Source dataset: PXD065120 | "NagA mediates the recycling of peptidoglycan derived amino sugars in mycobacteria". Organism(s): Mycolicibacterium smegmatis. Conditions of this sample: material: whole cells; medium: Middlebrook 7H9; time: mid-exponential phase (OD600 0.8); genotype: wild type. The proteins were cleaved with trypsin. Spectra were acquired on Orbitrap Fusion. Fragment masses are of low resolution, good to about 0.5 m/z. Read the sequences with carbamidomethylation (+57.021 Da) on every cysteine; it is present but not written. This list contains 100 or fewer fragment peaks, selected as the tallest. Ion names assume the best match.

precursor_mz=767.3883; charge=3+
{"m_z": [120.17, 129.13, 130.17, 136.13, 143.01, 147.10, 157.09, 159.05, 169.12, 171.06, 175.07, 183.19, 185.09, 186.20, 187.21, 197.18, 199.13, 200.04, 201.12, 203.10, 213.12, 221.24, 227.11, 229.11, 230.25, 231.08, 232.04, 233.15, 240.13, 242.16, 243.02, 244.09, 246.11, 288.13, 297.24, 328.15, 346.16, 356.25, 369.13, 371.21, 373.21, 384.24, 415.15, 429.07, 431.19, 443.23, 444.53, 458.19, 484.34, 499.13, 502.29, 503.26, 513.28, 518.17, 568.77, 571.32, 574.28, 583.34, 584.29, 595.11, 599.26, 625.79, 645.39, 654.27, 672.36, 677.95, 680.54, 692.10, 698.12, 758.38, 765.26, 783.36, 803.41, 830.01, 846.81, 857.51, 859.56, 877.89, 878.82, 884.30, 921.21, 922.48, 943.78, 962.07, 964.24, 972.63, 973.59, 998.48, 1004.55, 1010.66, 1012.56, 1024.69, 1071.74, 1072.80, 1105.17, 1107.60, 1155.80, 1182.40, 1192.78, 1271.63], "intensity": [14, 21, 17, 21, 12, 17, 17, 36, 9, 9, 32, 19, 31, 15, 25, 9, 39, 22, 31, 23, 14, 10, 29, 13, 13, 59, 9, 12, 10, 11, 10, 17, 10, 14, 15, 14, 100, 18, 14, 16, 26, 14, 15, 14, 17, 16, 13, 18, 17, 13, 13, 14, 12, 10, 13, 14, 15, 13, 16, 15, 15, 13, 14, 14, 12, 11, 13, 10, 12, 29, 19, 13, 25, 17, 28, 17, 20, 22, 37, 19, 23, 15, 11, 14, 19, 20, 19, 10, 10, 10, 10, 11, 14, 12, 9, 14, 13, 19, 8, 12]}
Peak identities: 147.10 y1; 503.26 y4; 574.28 y5; 645.39 y6; 859.56 y8; 972.63 y9; 1071.74 y10; 231.08 b2; 346.16 b3; 129.13 y1-H2O; 203.10 a2; 431.19 a4
Best match: DDDLSPEEQAEVLTLAADLKK
ID confidence: firm, 99%
PTMs: none; Monoisotopic mass: 2299.1431 Da; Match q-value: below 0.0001; Protein match: Ornithine carbamoyltransferase (argF, A0QYS8); Precursor neutral mass: 2299.143 Da; Residues whose order the peaks leave open: L4-E11, T14-L15, D18-K20